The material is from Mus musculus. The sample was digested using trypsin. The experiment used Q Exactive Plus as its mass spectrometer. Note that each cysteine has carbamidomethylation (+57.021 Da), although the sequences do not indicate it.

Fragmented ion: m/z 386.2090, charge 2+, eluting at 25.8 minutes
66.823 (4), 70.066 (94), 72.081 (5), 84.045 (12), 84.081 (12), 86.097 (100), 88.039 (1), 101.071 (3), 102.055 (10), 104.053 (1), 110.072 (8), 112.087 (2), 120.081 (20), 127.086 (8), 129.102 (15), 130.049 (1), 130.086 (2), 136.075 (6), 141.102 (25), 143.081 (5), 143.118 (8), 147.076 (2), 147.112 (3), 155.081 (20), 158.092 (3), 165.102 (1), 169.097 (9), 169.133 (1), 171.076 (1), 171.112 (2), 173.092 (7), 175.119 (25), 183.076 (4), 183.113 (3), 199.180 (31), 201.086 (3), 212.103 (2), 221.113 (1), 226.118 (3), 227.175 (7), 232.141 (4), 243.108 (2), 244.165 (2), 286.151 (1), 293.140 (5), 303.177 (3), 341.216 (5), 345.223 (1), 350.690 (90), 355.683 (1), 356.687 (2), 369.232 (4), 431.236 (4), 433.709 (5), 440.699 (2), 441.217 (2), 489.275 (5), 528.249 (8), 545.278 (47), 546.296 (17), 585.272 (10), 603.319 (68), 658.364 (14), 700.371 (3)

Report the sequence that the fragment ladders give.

The uncharged mass of the precursor at m/z 386.2090 (2+) is 770.403 Da.

y series, read from the C-terminus, beginning at water plus a proton (19.018):
y1 175.119: +156.101 = R
y2 232.141: +57.022 = G
y3 345.223: +113.082 = L/I
y5 489.275: +144.052 = a mass that would fit G + S
y6 546.296: +57.021 = G
y7 603.319: +57.023 = G
y8 700.371: +97.052 = P
Final y -> MH+: 71.04 = A

b-ion series, N-terminus onward, starting at 1.007 (a proton):
b2 169.097: +168.090 = a mass that would fit A + P
b3 226.118: +57.021 = G

Sequence with mass gaps: APGG[144.052 Da]LGR. Any L could be I.

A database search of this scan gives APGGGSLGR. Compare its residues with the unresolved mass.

144.052 Da is GS, whose residues add up to 144.053.
Whole peptide: calculated 770.404 Da, measured 770.403.

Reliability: 0.99
Ion assignments: 175.119 = y1; 232.141 = y2; 345.223 = y3; 489.275 = y5; 546.296 = y6; 603.319 = y7; 700.371 = y8; 350.690 = y8^2; 169.097 = b2; 226.118 = b3; 158.092 = y1-NH3; 141.102 = a2; 127.086 = int(PG-CO); 143.118 = int(LG-CO); 155.081 = int(PG); 171.112 = int(LG); 212.103 = int(PGG); 70.066 = imm P; 86.097 = imm L/I; 112.087 = imm R-NH3